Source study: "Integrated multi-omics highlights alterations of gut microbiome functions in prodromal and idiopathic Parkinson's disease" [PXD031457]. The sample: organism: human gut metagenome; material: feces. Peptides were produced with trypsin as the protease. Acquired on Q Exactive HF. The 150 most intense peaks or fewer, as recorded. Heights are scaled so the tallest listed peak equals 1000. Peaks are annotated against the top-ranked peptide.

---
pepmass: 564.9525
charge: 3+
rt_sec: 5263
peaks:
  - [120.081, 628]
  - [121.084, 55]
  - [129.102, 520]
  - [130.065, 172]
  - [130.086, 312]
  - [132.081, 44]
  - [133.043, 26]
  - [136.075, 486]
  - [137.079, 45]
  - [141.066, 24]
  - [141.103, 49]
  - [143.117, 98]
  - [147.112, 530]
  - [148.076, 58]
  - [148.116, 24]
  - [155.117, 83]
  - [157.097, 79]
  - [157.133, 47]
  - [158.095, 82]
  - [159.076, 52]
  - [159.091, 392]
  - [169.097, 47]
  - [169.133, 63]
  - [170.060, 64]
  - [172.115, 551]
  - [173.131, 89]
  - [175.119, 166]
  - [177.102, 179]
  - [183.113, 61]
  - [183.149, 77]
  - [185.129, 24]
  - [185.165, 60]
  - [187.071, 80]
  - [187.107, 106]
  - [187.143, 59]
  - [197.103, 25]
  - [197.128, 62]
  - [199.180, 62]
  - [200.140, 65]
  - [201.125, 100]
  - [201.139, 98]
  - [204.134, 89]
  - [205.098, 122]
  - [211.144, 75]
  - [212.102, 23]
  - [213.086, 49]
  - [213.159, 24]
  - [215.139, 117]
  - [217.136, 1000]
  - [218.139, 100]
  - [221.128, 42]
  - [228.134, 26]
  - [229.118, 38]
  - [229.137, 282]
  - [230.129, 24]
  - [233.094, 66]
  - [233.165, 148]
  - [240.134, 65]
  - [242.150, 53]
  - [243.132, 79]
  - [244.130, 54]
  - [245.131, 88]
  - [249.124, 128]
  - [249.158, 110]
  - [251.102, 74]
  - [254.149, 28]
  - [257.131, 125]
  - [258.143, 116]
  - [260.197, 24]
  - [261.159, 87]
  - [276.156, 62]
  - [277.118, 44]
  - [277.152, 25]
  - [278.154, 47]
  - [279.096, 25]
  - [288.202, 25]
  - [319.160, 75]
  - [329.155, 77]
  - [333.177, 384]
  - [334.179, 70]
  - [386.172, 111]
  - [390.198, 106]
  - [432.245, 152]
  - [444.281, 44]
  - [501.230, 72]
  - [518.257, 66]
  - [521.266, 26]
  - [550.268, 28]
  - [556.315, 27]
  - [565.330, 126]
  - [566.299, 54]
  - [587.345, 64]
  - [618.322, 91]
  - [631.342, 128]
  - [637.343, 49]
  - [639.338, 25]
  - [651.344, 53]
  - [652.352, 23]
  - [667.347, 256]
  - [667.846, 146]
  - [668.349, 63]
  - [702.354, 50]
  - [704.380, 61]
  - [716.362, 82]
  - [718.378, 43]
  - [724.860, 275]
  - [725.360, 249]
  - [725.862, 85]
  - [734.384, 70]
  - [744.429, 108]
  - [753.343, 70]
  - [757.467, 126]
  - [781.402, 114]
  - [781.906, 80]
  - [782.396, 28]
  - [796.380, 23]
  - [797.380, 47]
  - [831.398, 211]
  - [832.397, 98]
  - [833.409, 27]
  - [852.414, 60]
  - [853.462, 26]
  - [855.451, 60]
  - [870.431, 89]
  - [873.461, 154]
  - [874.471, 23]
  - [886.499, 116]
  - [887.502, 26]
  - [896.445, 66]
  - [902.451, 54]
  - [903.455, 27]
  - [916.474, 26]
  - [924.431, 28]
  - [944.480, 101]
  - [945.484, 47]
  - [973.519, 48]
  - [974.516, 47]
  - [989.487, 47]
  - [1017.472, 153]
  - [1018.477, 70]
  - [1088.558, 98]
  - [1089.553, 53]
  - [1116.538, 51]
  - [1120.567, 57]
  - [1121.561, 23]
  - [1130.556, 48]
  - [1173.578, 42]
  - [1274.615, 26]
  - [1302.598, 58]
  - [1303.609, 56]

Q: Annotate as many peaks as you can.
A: 129.10 -> y1-H2O, 130.09 -> y1-NH3, 136.08 -> Y immonium, 137.08 -> Y immonium iso1, 147.11 -> y1, 148.12 -> y1 iso1, 159.09 -> W immonium, 217.14 -> a2, 218.14 -> a2 iso1, 245.13 -> b2, 258.14 -> y2-H2O, 276.16 -> y2, 329.16 -> int. DGR, 333.18 -> y3, 334.18 -> y3 iso1, 432.25 -> y4, 521.27 -> y13 3+, 618.32 -> y5, 667.35 -> y11 2+, 667.85 -> y11 2+ iso1, 668.35 -> y11 2+ iso2, 724.86 -> y12 2+, 725.36 -> y12 2+ iso1, 725.86 -> y12 2+ iso2, 781.40 -> y13 2+, 781.91 -> y13 2+ iso1, 1120.57 -> y9, 1121.56 -> y9 iso1

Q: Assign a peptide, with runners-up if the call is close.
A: MIDGRPLYEWVGEK
Assignment confidence: confident
Other possibilities: none